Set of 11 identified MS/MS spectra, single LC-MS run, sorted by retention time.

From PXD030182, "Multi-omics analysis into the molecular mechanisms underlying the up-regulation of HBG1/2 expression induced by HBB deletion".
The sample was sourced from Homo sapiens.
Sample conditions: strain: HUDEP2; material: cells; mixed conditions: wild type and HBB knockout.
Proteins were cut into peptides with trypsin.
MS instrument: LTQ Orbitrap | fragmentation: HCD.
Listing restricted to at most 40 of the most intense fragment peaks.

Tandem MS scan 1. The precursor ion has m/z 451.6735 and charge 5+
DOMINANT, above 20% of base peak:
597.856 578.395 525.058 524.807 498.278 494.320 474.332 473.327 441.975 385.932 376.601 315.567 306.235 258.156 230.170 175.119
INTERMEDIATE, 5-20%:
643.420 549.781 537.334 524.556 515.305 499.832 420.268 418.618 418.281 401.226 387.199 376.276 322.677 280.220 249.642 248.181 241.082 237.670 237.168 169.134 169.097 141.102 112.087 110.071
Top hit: [TMT6plex]-K[TMT6plex]K[TMT6plex]PNPVEEEPSRR at M+1 (99%)
Modifications: a TMT 6/10/11-plex tag on the N-terminus, a TMT 6/10/11-plex tag on K1 and a TMT 6/10/11-plex tag on K2
Source protein: Proliferation marker protein Ki-67 (MKI67, P46013)
Location: 2652-2664
Measured neutral mass: 2253.331 Da (M+1 peak)
Order taken from the database: K1-K2, P3-N4, V6-E7, P10-R12
What each peak is:
112.087  Imm-R-NH3
175.119  y1
230.170  intact tag
249.642  y4-NH3++
258.156  y4++
315.567  b2+++
322.677  y5++
385.932  b4+++
387.199  y6++
401.226  y3-NH3
418.281  b5+++
418.618  b5+++ 13C
494.320  b7+++
498.278  y4-NH3
515.305  y4
537.334  b8+++
549.781  y9++
578.395  b4++

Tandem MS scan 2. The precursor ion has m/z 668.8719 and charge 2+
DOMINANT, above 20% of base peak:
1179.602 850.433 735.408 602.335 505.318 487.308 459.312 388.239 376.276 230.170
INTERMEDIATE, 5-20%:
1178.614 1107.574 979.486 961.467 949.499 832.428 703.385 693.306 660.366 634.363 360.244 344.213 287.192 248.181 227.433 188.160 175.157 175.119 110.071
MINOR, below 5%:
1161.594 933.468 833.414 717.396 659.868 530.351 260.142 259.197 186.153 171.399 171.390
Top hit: [TMT6plex]-GTVN[Deamidated]TEEK[TMT6plex] (99%)
Modifications: a TMT 6/10/11-plex tag on the N-terminus, deamidation on N4 and a TMT 6/10/11-plex tag on K8
Source protein: RNA-binding protein 25 (RBM25, P49756)
Location: 727-734
Measured neutral mass: 1335.729 Da
Order taken from the database: none
What each peak is:
230.170  intact tag
259.197  a1
287.192  b1
360.244  a2
376.276  y1
388.239  b2
459.312  a3
487.308  b3
505.318  y2
602.335  b4
634.363  y3
659.868  p-H2O++
660.366  p-H2O++ 13C
703.385  b5
717.396  y4-H2O
735.408  y4
832.428  b6
833.414  y5-NH3
850.433  y5
933.468  a7
949.499  y6
961.467  b7

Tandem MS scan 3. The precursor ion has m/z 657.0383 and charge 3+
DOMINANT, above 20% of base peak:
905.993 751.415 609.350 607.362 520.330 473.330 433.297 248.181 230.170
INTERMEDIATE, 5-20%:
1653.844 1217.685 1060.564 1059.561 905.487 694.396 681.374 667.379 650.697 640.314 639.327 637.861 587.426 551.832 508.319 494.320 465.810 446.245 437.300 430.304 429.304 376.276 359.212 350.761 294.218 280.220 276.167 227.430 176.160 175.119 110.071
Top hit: [TMT6plex]-K[TMT6plex]LGGSGGSN[Deamidated]GSSSGK[TMT6plex] at M+1 (90%)
Modifications: a TMT 6/10/11-plex tag on the N-terminus, a TMT 6/10/11-plex tag on K1, deamidation on N9 and a TMT 6/10/11-plex tag on K15
Source protein: RNA-binding protein 15 (RBM15, Q96T37)
Location: 73-87
Measured neutral mass: 1968.093 Da (M+1 peak)
Order taken from the database: G3-G7
What each peak is:
230.170  intact tag
294.218  b1++
350.761  b2++
376.276  y1
433.297  y2
508.319  b7++
520.330  y3
551.832  b8++
587.426  b1
607.362  y4
609.350  b9++
637.861  b10++
650.697  p-H2O+++
681.374  b11++
694.396  y5
751.415  y6
1217.685  b9

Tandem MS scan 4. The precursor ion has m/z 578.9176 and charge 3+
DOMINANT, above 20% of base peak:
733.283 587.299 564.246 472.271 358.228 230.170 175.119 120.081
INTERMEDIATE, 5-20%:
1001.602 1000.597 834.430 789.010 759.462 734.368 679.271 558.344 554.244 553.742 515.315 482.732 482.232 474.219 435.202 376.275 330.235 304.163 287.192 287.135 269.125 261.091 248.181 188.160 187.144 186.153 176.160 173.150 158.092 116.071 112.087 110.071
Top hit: [+229.1629]-GANDFM[+15.9949]C[+71.0371]DEMER at M+1 (90%)
Source protein: T-complex protein 1 subunit alpha (TCP1, P17987)
Location: 379-390
Measured neutral mass: 1733.731 Da (M+1 peak)
What each peak is:
112.087  Imm-R-NH3
120.081  Imm-F
158.092  y1-NH3
175.119  y1
230.170  intact tag
261.091  EM internal
287.135  y2-NH3
287.192  b1
304.163  y2
330.235  a2
358.228  b2
435.202  y3
472.271  b3
564.246  y4
587.299  b4
679.271  y5
734.368  b5

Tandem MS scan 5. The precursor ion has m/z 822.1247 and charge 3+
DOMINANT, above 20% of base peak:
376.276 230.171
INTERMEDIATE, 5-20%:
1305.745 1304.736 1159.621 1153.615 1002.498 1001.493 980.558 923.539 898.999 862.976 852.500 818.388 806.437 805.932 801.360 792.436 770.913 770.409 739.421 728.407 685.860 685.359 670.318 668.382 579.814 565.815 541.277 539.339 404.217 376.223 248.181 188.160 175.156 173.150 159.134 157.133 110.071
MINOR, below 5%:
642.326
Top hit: [+229.1629]-C[+71.0371]HEMK[+229.1629]PNLGAIAEYK[+229.1629] at M+2 (90%)
Source protein: Structural maintenance of chromosomes protein 4 (SMC4, Q9NTJ3)
Location: 1083-1097
Measured neutral mass: 2463.352 Da (M+2 peak)
What each peak is:
110.071  Imm-H
230.171  intact tag
376.223  a1
376.276  y1
404.217  b1
539.339  y2
541.277  b2
579.814  b5++
642.326  a3
668.382  y3
670.318  b3
685.359  b7++
685.860  b7++ 13C
739.421  y4
770.409  b9++
770.913  b9++ 13C
801.360  b4
805.932  b10++
806.437  b10++ 13C
852.500  y5
923.539  y6
980.558  y7
1304.736  y10
1305.745  y10 13C

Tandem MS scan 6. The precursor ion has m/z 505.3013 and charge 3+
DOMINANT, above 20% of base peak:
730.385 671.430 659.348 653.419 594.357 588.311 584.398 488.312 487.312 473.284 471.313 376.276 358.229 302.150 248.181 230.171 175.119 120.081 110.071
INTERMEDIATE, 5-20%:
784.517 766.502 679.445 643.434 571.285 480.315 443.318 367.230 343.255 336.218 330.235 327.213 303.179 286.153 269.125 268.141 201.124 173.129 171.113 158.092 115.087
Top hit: [TMT6plex]-QLLSLAAN[Deamidated]GIQR (99%)
Modifications: a TMT 6/10/11-plex tag on the N-terminus and deamidation on N8
Source protein: Nucleoporin p58/p45 (NUP58, Q9BVL2)
Location: 292-303
Measured neutral mass: 1512.882 Da
Order taken from the database: G9-I10
What each peak is:
158.092  y1-NH3
171.113  GI internal
173.129  LS-CO internal
175.119  y1
201.124  LS internal
230.171  intact tag
286.153  y2-NH3
303.179  y2
330.235  a1
358.229  b1
443.318  a2
471.313  b2
473.284  y4
571.285  y5-NH3
584.398  b3
588.311  y5
643.434  a4
653.419  b4-H2O
659.348  y6
671.430  b4
730.385  y7
766.502  b5-H2O
784.517  b5

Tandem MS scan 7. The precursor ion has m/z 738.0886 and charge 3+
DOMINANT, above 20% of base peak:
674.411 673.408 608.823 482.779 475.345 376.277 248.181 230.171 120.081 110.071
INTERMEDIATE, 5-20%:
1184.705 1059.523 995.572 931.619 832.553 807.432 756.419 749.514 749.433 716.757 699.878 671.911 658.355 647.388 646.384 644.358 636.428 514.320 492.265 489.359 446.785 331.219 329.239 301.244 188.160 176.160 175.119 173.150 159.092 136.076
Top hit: [TMT6plex]-FDK[TMT6plex]DHDVM[Oxidation]LFLK[TMT6plex] at M+1 (99%)
Modifications: a TMT 6/10/11-plex tag on the N-terminus, a TMT 6/10/11-plex tag on K3, oxidation on M8 and a TMT 6/10/11-plex tag on K12
Source protein: Ubiquitin carboxyl-terminal hydrolase 7 (USP7, Q93009)
Location: 679-690
Measured neutral mass: 2211.244 Da (M+1 peak)
Order taken from the database: F1-D2, K3-D4, H5-D6
What each peak is:
110.071  Imm-H
120.081  Imm-F
230.171  intact tag
376.277  y1
482.779  b4++
489.359  y2
492.265  b2
608.823  b6++
636.428  y3
658.355  b7++
749.514  y4
832.553  y5-CH4SO
931.619  y6-CH4SO

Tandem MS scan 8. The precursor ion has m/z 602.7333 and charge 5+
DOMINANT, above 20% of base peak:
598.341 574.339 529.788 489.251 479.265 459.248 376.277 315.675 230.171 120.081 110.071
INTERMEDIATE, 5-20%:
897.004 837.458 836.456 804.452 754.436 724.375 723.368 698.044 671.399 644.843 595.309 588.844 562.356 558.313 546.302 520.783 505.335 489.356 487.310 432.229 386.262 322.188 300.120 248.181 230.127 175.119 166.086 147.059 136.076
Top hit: [TMT6plex]-REDIVDTMVFK[TMT6plex]PSDVM[Oxidation]LVHFR at M+1 (90%)
Modifications: a TMT 6/10/11-plex tag on the N-terminus, a TMT 6/10/11-plex tag on K11 and oxidation on M16
Source protein: Ataxin-2-like protein (ATXN2L, Q8WWM7)
Location: 176-196
Measured neutral mass: 3008.630 Da (M+1 peak)
Order taken from the database: R1-D3, I4-D6, F10-K11, P12-D14, V15-M16
What each peak is:
110.071  Imm-H
120.081  Imm-F
175.119  y1
230.127  y3++
230.171  intact tag
300.120  PSD internal
315.675  b3++
322.188  y2
459.248  y3
479.265  b6++
505.335  FK[TMT6plex] internal
520.783  b7-H2O++
529.788  b7++
558.313  y4
595.309  b8++
598.341  b11+++
644.843  b9++
671.399  y5
698.044  b14+++
754.436  y6-CH4SO
897.004  b11++

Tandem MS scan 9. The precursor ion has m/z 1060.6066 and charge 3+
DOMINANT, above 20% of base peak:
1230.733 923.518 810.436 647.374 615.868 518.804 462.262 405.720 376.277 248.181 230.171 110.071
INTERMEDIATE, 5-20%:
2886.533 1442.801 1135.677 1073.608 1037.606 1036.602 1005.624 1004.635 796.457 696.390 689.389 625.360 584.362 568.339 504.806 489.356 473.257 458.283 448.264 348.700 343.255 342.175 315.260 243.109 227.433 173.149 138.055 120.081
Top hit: [+229.1629]-IDTHNIIVNQLVFPDPEK[+229.1629]PC[+71.0371]K[+229.1629] at M+1 (90%)
Source protein: ATPase GET3 (GET3, O43681)
Location: 270-290
Measured neutral mass: 3178.798 Da (M+1 peak)
What each peak is:
110.071  Imm-H
120.081  Imm-F
230.171  intact tag
243.109  NQ internal
315.260  a1
342.175  VNQ internal
343.255  b1
348.700  b4++
376.277  y1
405.720  b5++
458.283  b2
462.262  b6++
518.804  b7++
568.339  b8++
584.362  PEK[+229.1629] internal
615.868  y6++
625.360  b9++
647.374  y3
689.389  b10++
696.390  b4
810.436  b5
923.518  b6
1004.635  y4
1036.602  b7
1037.606  b7 13C
1135.677  b8
1230.733  y6
1442.801  y8

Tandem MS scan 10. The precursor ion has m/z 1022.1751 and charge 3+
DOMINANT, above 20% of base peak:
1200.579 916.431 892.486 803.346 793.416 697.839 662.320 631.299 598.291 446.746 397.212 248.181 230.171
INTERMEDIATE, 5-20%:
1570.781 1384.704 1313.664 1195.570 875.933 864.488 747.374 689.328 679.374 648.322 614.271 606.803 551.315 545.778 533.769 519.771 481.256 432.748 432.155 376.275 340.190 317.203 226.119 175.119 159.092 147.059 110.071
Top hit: [+229.1629]-SPHQNVC[+71.0371]EQAVWALGNIIGDGPQC[+71.0371]R at M+1 (90%)
Measured neutral mass: 3063.503 Da (M+1 peak)
What each peak is:
110.071  Imm-H
159.092  Imm-W
175.119  y1
226.119  PQ internal
230.171  intact tag
317.203  b1
340.190  b4++
397.212  b5++
432.155  C[+71.0371]EQ internal
446.746  b6++
533.769  b7++
551.315  b3
598.291  b8++
614.271  y5-NH3
631.299  y5
662.320  b9++
679.374  b4
689.328  b10-NH3++
697.839  b10++
747.374  b11++
793.416  b5
803.346  y7
864.488  a6
875.933  b13++
892.486  b6
916.431  y8
1195.570  b8
1200.579  y11
1313.664  y12
1384.704  y13
1570.781  y14

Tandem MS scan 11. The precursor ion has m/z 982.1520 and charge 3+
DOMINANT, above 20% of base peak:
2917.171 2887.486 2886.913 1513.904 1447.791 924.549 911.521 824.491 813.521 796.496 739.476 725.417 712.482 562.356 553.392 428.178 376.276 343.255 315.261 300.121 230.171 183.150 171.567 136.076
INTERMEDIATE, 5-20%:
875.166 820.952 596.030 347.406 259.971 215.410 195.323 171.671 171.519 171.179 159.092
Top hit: [+229.1629]-LPLWGQPSDQNC[+71.0371]YDDSVYWK[+229.1629] at M+1 (85%)
Source protein: Ammonium transporter Rh type A (RHAG, Q02094)
Location: 385-404
Measured neutral mass: 2943.434 Da (M+1 peak)
What each peak is:
136.076  Imm-Y
159.092  Imm-W
230.171  intact tag
300.121  PSD internal
315.261  a1
343.255  b1
376.276  y1
428.178  QPSD internal
553.392  b3
562.356  y2
725.417  y3
739.476  b4
796.496  b5
824.491  y4
911.521  y5
924.549  b6